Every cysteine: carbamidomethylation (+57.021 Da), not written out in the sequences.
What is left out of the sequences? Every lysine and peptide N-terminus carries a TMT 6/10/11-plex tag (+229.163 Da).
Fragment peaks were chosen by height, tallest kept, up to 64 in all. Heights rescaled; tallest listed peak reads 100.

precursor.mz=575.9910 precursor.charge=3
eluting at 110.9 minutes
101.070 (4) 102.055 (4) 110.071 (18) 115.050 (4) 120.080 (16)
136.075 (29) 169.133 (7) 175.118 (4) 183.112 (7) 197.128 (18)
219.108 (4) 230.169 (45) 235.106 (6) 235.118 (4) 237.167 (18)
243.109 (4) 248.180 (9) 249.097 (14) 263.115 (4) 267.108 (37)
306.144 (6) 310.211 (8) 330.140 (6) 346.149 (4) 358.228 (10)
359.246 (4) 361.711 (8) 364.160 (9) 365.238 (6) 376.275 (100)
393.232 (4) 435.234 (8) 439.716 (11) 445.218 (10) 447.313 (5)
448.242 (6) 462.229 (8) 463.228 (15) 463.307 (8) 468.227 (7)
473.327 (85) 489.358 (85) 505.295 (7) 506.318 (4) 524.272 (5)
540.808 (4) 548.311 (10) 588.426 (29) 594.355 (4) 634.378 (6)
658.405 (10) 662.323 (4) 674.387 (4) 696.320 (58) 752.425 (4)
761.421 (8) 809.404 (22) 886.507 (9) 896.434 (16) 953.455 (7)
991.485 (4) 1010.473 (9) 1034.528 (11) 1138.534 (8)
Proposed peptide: YMGDLSGGQVLK
Chance of being right: 0.99
Calculated mass: 1724.9537 Da | Share of listed intensity explained: 49% | Cleavages seen: 10 of 11 | Protein: heme oxygenase (biliverdin-producing) (HMOX2, A0ABI7WGS2) | Residues: 157-168 | Order taken from the database: G3-D4
Peaks accounted for: {"y1": 376.28, "y2": 489.36, "y3": 588.43, "b1": 393.23, "b2": 524.27, "b4": 696.32, "b5": 809.40, "b6": 896.43, "b7": 953.46, "b8": 1010.47, "b9": 1138.53, "y1-NH3": 359.25, "a1": 365.24, "internal GG": 115.05, "internal GGQ": 243.11, "internal SGGQ": 330.14, "imm Q": 101.07, "imm Y": 136.08, "whole tag": 230.17}

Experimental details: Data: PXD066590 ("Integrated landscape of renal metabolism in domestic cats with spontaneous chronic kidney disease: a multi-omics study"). Origin (species): Felis catus. Recorded for this sample: material: kidney cortex. Digestion was done with trypsin. Data acquired on Orbitrap Fusion Lumos.